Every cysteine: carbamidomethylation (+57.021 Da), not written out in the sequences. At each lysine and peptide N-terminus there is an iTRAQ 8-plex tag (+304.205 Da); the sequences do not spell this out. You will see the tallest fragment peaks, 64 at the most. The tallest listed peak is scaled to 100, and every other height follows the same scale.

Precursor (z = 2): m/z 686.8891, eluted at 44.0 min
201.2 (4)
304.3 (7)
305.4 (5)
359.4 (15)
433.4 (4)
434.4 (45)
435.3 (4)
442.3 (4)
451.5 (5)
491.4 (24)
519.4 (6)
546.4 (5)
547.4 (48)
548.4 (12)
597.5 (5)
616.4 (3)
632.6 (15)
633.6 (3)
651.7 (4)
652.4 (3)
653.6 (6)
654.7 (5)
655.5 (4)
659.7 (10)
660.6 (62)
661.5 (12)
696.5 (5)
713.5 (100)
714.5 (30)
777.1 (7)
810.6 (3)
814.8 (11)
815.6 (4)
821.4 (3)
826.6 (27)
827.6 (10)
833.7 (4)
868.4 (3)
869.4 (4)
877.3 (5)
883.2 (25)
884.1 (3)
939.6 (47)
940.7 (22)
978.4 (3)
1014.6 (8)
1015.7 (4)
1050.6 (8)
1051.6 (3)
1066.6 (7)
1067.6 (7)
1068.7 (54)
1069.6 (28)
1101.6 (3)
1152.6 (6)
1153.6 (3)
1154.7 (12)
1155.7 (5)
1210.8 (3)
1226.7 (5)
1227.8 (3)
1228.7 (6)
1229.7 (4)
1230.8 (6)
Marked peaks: 359.4 y_3; 616.4 y_5; 713.5 y_6; 826.6 y_7; 939.6 y_8; 434.4 b_1; 547.4 b_2; 660.6 b_3; 1014.6 b_6; 1101.6 b_7; 696.5 y_6-17; 519.4 a_2; 632.6 a_3; 435.3 b_1 isotope; 548.4 b_2 isotope; 661.5 b_3 isotope; 714.5 y_6 isotope; 827.6 y_7 isotope; 940.7 y_8 isotope; 1015.7 b_6 isotope
Peptide matches: {"ELIPQESPR": "99%"}
Elemental formula: C53[13C]7H101N16[15N]O19
Calculated monoisotopic mass: 1371.7665 Da
Mass error: -2.1 ppm
Matched intensity: 59%
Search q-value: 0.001
From protein: Ess-2 splicing factor homolog (Ess2, F7ESE9)
Location: 292-300
Observed mass: 1371.764 Da
Residues whose order the peaks leave open: Q5-E6, P8-R9

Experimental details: The sample material stems from Rattus rattus. Conditions of this sample: material: INS-1E insulinoma cells; strain: INS-1E. Enzyme: trypsin. Acquired on LTQ Orbitrap Velos with CID. Fragment tolerance: 0.5 m/z.